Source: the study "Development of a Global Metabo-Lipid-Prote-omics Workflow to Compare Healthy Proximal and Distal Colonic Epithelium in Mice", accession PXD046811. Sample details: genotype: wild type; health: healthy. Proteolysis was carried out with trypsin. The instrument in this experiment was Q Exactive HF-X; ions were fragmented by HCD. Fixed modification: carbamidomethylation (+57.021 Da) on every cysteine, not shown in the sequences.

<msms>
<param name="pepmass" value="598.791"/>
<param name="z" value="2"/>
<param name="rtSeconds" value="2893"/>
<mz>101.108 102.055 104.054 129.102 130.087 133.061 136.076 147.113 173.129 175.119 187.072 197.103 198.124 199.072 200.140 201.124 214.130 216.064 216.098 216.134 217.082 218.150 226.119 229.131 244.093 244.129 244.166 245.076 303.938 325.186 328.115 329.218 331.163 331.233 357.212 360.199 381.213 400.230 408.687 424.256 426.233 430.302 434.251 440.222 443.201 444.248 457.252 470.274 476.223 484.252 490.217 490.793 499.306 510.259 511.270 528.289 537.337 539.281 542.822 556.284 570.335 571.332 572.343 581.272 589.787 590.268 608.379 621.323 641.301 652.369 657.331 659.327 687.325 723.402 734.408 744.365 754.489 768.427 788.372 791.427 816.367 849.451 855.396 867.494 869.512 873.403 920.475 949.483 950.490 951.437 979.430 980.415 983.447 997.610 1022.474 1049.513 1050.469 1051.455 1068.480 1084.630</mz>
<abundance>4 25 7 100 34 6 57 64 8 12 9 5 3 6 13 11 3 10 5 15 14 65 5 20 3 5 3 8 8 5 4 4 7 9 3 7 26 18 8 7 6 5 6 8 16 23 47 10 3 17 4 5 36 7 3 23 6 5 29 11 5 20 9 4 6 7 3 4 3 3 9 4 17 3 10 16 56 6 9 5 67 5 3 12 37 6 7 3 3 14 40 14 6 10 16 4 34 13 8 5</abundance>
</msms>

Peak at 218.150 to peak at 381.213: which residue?
A difference of 163.063 is observed; it matches tyrosine (Y), residue mass 163.063.

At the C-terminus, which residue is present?
Lysine (K)

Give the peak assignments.
y(1) +K at 147.113; y(2) +A at 218.150; y(3) +Y at 381.213; y(4) +E at 510.259; y(5) +M at 641.301; y(8) +NDL at 983.447; b(2) +GR at 214.130; b(4) +ND at 443.201; b(5) +L at 556.284; b(6) +M at 687.325; b(7) +E at 816.367; b(7)^2 at 408.687; b(8) +Y at 979.430; b(8)^2 at 490.217; b(9) +A at 1050.469; y(1)-H2O at 129.102; y(1)-NH3 at 130.087; y(2)-H2O at 200.140; y(2)-NH3 at 201.124; b(2)-NH3 at 197.103; a(5) at 528.289; a(6) at 659.327; a(7) at 788.372; a(8) at 951.437; a(9) at 1022.474; prec-H2O^2 at 589.787; immonium K at 101.108; immonium E at 102.055; immonium M at 104.054; immonium Y at 136.076

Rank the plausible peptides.
GRNDLMEYAK [0.99]
Likely co-fragmented peptide: LSKDPNIVIAK/2 at m/z 599.36, with b(3) at 329.218; y(3) at 331.233; y(4) at 430.302; b(4) at 444.248; b(7) at 768.427; b(8) at 867.494; y(8) at 869.512; y(9) at 997.610; y(10) at 1084.630